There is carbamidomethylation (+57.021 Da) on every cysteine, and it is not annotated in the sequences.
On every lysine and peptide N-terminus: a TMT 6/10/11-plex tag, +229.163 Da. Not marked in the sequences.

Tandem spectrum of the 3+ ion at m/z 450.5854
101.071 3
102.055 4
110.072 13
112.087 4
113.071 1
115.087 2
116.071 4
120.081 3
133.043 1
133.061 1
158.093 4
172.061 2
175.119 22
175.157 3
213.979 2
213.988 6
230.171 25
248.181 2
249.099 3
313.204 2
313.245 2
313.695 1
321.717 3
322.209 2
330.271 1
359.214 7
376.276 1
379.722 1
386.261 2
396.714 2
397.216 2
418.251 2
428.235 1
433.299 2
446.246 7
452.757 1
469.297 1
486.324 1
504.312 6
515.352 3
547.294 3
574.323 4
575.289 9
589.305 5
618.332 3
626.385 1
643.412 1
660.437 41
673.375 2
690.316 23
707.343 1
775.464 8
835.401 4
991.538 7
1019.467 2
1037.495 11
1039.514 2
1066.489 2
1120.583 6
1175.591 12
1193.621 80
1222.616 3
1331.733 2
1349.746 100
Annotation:
175.119 y1
660.437 y3
775.464 y4
452.757 y5 2+
991.538 y6
359.214 b1
446.246 b2
575.289 b3
690.316 b4
158.093 y1-NH3
515.352 y2-NH3
643.412 y3-NH3
322.209 y3-NH3 2+
379.722 y4-NH3 2+
428.235 b2-H2O
418.251 a2
547.294 a3
1349.746 prec
101.071 Q immonium
102.055 E immonium
112.087 R-NH3 immonium
230.171 intact tag
Peptide call: ESEDQKR
Conf.: 0.98
Chemical formula: C50[13C]8H98N14[15N]2O20
Calculated mass: 1348.7352 Da
Mass error: -0.6 ppm
Share of listed intensity explained: 57%
Protein match: MICOS complex subunit MIC19 (CHCHD3, Q9NX63)
Precursor neutral mass: 1348.734 Da

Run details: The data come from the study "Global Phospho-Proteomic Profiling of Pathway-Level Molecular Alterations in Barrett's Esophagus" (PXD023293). Species of origin: Homo sapiens. Recorded for this sample: material: esophageal biopsy; multiplexed: Barrett's esophagus, paired adjacent normal and non-Barrett's control biopsies. The digesting enzyme was trypsin. The instrument in this experiment was Q Exactive HF-X. Multiply charged fragments may be listed at their singly charged m/z, since the data were charge-deconvoluted.